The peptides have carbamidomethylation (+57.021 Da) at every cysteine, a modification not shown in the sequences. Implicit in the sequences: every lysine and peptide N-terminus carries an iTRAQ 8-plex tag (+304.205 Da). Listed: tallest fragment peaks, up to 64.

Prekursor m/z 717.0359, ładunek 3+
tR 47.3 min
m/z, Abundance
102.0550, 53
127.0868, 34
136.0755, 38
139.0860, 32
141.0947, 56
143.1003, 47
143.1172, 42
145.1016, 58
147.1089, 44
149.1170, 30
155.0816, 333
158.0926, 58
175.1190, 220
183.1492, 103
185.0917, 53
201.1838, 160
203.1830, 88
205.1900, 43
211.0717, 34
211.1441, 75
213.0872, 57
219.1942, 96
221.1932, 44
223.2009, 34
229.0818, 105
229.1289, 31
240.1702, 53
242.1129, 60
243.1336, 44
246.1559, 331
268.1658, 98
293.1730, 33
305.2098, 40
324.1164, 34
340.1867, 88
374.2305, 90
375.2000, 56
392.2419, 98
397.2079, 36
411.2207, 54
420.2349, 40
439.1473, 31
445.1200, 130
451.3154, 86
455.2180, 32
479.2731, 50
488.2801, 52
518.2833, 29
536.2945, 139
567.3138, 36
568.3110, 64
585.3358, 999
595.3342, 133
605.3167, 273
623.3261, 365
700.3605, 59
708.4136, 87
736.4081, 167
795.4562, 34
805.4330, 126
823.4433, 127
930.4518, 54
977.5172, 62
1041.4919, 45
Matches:
1. SSGSLSPGLETEDPLEAR	0.99
Modified residues: only the fixed ones
Formula: C83[13C]7H149N24[15N]O35
Theoretical neutral mass: 2148.0853 Da
Precursor error: +0.3 ppm
Backbone bonds with an ion: 14 of 17
From protein: Tankyrase 1 binding protein 1 (Tnks1bp1, D3ZF26)
Precursor neutral mass: 2148.086 Da
Peak labels: immonium E at 102.0550 | internal PG-CO at 127.0868 | internal PG at 155.0816 | y1-NH3 at 158.0926 | y1 at 175.1190 | internal PL-CO at 183.1492 | internal SP at 185.0917 | internal PL at 211.1441 | internal DP at 213.0872 | y2-NH3 at 229.1289 | internal SPG at 242.1129 | internal LE at 243.1336 | y2 at 246.1559 | internal PGL at 268.1658 | y5^2 at 293.1730 | tag ion at 305.2098 | internal PLE at 340.1867 | y3 at 375.2000 | b1 at 392.2419 | internal PGLE at 397.2079 | internal PLEA at 411.2207 | internal EDPL at 455.2180 | b2 at 479.2731 | y4 at 488.2801 | b3-H2O at 518.2833 | b3 at 536.2945 | y5-H2O at 567.3138 | y5-NH3 at 568.3110 | y5 at 585.3358 | a4 at 595.3342 | b4-H2O at 605.3167 | b4 at 623.3261 | y6 at 700.3605 | a5 at 708.4136 | b5 at 736.4081 | a6 at 795.4562 | b6-H2O at 805.4330 | b6 at 823.4433 | y8 at 930.4518 | b8 at 977.5172 | y9-H2O at 1041.4919

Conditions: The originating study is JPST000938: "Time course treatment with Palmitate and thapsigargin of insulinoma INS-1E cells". Organism: Rattus rattus. The sample: material: INS-1E insulinoma cells; strain: INS-1E. Protease used: trypsin. Acquisition: HCD on LTQ Orbitrap Velos.